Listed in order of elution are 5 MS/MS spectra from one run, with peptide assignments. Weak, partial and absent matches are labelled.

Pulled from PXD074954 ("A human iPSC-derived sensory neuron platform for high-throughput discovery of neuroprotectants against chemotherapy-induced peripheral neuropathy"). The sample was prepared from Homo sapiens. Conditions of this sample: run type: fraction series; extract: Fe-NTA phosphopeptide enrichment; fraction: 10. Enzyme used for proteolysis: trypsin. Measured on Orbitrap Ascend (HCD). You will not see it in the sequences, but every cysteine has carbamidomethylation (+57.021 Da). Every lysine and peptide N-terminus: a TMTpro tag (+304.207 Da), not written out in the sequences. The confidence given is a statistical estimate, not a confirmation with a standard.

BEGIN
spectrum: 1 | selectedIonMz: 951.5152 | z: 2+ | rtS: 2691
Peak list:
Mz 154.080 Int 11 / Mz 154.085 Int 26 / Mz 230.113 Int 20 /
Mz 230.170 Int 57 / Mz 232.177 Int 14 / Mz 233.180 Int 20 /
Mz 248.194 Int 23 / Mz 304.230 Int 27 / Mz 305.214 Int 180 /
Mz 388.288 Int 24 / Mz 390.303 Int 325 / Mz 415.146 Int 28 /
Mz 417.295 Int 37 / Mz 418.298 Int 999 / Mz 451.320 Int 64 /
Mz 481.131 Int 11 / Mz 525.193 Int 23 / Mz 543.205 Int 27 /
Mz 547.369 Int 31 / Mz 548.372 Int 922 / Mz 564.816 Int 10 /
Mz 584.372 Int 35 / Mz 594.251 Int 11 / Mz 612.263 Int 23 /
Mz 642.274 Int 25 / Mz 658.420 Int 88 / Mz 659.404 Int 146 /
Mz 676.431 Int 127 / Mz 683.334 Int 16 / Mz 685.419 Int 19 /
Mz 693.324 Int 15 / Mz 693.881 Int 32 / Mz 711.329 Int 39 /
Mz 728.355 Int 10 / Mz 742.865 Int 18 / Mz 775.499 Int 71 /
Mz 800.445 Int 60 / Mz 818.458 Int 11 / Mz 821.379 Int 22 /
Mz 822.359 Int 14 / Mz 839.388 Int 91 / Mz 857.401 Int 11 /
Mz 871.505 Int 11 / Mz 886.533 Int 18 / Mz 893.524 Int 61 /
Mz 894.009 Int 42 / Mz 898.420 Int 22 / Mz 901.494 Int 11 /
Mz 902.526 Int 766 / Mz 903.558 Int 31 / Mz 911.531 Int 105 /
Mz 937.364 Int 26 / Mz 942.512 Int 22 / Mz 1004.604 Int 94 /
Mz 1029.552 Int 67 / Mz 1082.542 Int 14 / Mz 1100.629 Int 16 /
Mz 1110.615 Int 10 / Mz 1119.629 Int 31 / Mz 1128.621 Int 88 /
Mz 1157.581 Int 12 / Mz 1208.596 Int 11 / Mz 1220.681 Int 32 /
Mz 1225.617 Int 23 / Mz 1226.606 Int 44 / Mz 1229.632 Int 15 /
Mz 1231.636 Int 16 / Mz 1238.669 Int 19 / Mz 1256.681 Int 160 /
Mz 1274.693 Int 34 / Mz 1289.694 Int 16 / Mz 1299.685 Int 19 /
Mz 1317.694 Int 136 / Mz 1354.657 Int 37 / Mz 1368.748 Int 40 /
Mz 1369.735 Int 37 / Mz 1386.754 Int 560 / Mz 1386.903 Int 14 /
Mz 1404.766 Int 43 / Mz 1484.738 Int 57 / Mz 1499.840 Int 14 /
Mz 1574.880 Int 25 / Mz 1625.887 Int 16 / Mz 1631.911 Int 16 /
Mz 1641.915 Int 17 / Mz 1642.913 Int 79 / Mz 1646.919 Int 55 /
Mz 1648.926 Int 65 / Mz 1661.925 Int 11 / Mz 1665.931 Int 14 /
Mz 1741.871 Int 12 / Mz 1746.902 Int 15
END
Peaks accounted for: 451.320 y1 +K, 548.372 y2 +P, 676.431 y3 +Q, 775.499 y4 +V, 903.558 y5 +Q, 1004.604 y6 +T, 1119.629 y7 +D, 1220.681 y8 +T, 1484.738 y10 +PS(ph), 742.865 y10 2+, 418.298 b1 +I, 898.420 b5, 1226.606 b8 +TQV, 1354.657 b9 +Q, 658.420 y3-H2O, 659.404 y3-NH3, 886.533 y5-NH3, 1289.694 y9-H3PO4, 1386.754 y10-H3PO4, 693.881 y10-H3PO4 2+, 584.372 b3-H3PO4, 685.419 b4-H3PO4, 800.445 b5-H3PO4, 901.494 b6-H3PO4, 1029.552 b7-H3PO4, 1128.621 b8-H3PO4, 1208.596 b8-H2O, 1256.681 b9-H3PO4, 390.303 a1, 902.526 precursor-H3PO4 2+, 942.512 precursor-H2O 2+, 230.113 int. TQ, 481.131 int. PS(ph)TD, 305.214 tag ion
Peptide matches:
1. IPS(ph)TDTQVQPK: fairly high

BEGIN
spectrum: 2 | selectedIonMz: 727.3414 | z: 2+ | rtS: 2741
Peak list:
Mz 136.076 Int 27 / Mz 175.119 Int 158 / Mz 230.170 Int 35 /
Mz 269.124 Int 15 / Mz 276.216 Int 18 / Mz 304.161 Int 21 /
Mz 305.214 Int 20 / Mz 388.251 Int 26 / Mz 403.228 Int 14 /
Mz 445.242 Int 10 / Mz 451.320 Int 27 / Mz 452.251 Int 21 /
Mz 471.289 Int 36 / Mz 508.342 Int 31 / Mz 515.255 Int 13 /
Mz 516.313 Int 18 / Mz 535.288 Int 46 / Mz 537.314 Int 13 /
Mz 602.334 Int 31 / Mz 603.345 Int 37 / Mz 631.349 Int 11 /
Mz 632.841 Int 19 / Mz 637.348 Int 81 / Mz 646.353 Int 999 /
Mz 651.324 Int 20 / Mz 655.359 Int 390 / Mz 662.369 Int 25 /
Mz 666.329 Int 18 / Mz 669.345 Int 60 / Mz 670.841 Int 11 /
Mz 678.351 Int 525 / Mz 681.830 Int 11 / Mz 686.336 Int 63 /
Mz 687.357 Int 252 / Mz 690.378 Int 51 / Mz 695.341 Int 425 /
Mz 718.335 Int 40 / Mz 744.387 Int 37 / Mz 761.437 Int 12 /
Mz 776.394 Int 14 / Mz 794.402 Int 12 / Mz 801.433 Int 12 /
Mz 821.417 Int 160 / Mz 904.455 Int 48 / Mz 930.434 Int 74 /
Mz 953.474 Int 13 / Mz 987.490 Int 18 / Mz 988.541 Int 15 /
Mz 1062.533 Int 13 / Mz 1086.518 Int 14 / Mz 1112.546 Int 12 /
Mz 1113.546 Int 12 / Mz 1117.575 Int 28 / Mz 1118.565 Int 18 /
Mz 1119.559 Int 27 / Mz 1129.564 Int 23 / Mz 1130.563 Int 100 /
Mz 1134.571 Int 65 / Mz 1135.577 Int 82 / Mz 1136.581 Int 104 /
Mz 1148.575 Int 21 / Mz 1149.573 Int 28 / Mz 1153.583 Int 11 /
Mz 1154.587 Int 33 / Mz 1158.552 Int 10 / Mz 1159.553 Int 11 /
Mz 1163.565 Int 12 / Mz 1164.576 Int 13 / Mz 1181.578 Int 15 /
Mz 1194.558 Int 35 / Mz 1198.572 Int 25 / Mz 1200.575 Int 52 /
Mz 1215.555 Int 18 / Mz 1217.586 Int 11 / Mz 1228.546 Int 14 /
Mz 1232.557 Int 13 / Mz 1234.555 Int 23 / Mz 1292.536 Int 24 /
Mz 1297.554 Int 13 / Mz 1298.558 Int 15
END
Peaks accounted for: 175.119 y1 +R, 304.161 y2 +E, 403.228 y3 +V, 516.313 y4 +L, 603.345 y5 +S, 690.378 y6 +S, 821.417 y7 +M, 452.251 b1 +M(ox), 904.455 y8-H3PO4, 535.288 b2-H3PO4, 666.329 b3-H3PO4, 953.474 b6-H3PO4, 1086.518 b7-CH4SO, 1181.578 b8-H3PO4, 678.351 precursor-H3PO4 2+, 695.341 precursor-CH4SO 2+, 718.335 precursor-H2O 2+, 305.214 tag ion
Peptide matches:
1. M(ox)T(ph)MSSLVER: high

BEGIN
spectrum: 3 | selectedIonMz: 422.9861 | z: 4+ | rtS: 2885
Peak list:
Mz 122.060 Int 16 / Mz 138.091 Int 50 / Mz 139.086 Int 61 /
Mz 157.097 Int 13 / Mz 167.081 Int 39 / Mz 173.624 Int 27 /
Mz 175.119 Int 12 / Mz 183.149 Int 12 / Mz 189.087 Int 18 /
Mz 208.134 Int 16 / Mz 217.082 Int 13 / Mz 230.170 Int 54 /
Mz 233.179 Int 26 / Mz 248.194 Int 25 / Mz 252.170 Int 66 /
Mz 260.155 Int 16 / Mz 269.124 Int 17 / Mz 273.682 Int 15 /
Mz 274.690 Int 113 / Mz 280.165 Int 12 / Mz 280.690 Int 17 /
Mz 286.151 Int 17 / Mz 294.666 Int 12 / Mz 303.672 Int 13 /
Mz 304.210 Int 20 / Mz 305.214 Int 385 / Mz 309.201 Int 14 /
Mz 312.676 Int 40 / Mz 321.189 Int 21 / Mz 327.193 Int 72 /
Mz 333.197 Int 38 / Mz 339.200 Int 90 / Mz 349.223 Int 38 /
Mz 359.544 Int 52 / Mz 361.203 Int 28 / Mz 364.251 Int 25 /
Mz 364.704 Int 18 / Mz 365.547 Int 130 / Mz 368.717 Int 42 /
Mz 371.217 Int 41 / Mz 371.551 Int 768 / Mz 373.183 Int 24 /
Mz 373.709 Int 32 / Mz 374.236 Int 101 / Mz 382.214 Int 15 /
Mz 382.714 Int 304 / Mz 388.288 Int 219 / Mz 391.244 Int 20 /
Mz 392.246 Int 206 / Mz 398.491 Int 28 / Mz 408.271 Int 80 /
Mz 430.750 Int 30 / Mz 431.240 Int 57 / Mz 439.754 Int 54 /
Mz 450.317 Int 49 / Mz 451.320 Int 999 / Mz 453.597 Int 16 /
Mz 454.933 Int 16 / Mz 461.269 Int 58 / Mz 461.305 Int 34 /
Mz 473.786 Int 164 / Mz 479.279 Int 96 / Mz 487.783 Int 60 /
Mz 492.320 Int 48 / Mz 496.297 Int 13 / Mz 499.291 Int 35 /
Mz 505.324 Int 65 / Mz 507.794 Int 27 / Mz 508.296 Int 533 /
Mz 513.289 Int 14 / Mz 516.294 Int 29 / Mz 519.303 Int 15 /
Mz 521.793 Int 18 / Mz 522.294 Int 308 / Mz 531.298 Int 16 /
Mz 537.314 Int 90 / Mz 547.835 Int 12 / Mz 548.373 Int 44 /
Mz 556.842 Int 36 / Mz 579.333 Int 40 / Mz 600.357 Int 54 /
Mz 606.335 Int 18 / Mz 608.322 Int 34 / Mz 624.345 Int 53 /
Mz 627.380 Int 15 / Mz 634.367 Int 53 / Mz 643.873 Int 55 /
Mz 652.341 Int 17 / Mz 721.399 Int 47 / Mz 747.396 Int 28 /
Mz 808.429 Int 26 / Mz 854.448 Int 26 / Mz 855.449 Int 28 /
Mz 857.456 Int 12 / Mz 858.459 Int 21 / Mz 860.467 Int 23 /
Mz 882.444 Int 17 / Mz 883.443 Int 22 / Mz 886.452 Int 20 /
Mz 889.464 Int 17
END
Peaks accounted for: 451.320 y1 +K, 548.373 y2 +P, 274.690 y2 2+, 392.246 b1 +S, 479.279 b2 +S, 608.322 b3 +E, 382.714 b4 2+ +R, 431.240 b5 2+ +P, 487.783 b6 2+ +L, 309.201 y3-H3PO4 2+, 492.320 y6-H3PO4 2+, 556.842 y7-H3PO4 2+, 600.357 y8-H3PO4 2+, 461.269 b2-H2O, 747.396 b4-NH3, 373.709 b4-H2O 2+, 522.294 b7-H3PO4 2+, 364.251 a1, 398.491 precursor-H3PO4 4+, 373.183 int. SER, 305.214 tag ion
Peptide matches:
1. SSERPLS(ph)PK: high

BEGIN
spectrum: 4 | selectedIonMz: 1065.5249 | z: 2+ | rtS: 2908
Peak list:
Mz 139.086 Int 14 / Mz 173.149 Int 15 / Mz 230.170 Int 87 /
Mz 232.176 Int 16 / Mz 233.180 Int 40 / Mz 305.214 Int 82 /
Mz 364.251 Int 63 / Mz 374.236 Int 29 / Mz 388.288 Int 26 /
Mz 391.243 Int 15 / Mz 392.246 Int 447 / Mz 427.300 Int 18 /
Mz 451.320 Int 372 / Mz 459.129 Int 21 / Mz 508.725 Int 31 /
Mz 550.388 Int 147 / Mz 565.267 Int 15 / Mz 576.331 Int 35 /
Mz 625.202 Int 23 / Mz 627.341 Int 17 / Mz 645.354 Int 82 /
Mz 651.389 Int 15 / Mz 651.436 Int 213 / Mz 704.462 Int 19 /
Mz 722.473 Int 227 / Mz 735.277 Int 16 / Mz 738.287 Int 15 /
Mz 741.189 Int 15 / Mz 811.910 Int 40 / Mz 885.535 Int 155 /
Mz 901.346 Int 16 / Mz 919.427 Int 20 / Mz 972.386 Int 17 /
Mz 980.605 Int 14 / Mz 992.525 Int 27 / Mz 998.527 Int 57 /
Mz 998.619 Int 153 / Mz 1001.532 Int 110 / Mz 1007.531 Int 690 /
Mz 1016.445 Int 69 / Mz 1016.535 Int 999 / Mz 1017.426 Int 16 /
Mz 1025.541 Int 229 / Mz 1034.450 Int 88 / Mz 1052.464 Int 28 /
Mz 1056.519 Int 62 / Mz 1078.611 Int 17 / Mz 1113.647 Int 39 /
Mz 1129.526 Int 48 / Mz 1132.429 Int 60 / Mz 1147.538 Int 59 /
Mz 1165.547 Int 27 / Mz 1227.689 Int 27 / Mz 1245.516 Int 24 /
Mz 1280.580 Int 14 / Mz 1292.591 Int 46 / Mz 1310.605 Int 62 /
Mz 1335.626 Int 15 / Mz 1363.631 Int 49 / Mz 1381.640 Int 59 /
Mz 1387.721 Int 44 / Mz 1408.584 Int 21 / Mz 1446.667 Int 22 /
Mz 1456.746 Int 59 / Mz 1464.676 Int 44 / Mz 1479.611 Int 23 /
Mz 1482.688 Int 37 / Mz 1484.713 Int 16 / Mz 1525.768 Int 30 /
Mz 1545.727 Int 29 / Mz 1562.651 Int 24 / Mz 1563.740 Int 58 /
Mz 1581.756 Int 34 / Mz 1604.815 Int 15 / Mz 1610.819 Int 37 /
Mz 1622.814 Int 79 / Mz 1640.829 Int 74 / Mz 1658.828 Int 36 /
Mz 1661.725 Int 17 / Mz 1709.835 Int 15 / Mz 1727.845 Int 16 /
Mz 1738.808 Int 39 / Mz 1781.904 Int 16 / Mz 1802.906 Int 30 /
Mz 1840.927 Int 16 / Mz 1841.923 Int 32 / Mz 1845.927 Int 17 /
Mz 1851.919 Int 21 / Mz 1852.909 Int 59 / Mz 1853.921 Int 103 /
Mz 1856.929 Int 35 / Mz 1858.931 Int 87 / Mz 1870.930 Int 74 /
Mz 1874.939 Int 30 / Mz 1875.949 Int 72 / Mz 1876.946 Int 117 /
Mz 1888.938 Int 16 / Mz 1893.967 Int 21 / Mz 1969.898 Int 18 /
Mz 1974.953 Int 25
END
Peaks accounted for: 451.320 y1 +K, 550.388 y2 +V, 651.436 y3 +T, 722.473 y4 +A, 885.535 y5 +Y, 998.619 y6 +L, 1113.647 y7 +D, 1227.689 y8 +N, 1387.721 y9 +C, 1738.808 y12 +PSS(ph), 392.246 b1 +S, 576.331 b3 +PS, 1132.429 b7, 1245.516 b8 +L, 1408.584 b9 +Y, 1479.611 b10 +A, 704.462 y4-H2O, 980.605 y6-H2O, 1456.746 y10-H3PO4, 1640.829 y12-H3PO4, 645.354 b4-H3PO4, 919.427 b6-H3PO4, 1034.450 b7-H3PO4, 1147.538 b8-H3PO4, 1310.605 b9-H3PO4, 1381.640 b10-H3PO4, 1482.688 b11-H3PO4, 1562.651 b11-H2O, 1581.756 b12-H3PO4, 1661.725 b12-H2O, 364.251 a1, 1016.535 precursor-H3PO4 2+, 1056.519 precursor-H2O 2+, 741.189 int. PSS(ph)CND, 305.214 tag ion
Peptide matches:
1. SPSS(ph)CNDLYATVK: high

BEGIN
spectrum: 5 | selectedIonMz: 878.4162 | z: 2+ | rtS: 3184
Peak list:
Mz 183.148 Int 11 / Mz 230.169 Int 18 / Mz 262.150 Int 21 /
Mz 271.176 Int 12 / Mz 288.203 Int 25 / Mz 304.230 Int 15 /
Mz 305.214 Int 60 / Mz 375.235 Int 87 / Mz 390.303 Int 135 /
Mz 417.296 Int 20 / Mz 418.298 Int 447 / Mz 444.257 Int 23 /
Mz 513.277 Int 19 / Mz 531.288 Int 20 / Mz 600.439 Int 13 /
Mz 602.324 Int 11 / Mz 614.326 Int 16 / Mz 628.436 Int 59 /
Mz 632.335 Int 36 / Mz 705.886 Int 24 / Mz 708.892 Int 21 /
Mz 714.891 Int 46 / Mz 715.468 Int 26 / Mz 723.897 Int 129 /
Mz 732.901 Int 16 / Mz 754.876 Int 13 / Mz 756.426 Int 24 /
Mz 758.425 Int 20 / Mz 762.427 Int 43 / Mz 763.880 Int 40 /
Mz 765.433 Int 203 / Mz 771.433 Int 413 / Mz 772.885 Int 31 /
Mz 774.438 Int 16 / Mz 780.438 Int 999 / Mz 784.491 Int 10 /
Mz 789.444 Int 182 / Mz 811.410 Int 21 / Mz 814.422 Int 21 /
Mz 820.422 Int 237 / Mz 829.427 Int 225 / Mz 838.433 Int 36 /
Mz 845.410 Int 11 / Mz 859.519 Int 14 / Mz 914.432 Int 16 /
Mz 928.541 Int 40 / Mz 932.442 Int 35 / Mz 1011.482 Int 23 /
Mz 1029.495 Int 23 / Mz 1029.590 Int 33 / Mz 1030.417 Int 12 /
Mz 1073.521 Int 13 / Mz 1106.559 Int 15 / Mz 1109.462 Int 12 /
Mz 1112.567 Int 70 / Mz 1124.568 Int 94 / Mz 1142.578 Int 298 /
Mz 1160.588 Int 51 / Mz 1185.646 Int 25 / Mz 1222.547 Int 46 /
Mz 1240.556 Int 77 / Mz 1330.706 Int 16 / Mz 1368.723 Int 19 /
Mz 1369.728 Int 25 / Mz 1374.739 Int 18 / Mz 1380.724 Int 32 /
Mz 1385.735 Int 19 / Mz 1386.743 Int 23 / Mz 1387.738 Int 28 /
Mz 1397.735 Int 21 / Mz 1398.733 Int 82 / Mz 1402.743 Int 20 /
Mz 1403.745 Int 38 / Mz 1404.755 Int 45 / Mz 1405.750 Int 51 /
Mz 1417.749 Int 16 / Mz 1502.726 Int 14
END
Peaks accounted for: 288.203 y2 +RI, 375.235 y3 +S, 418.298 b1 +L, 628.436 b3 +PI, 715.468 b4 +S, 859.519 b6 +SG, 271.176 y2-NH3, 444.257 y4-H3PO4, 531.288 y5-H3PO4, 632.335 y6-H3PO4, 1030.417 y10-H3PO4, 1240.556 y12-H3PO4, 784.491 b5-H2O, 928.541 b7-H3PO4, 1029.590 b8-H3PO4, 763.880 b12-H3PO4 2+, 390.303 a1, 600.439 a3, 829.427 precursor-H3PO4 2+, 305.214 tag ion
Peptide matches:
1. LPISSGS(ph)TSS(ph)SRI: medium
2. LPISSGS(ph)TS(ph)SSRI: very low
3. LPISS(ph)GSTSS(ph)SRI: very low
Same sequence; the site is what is uncertain.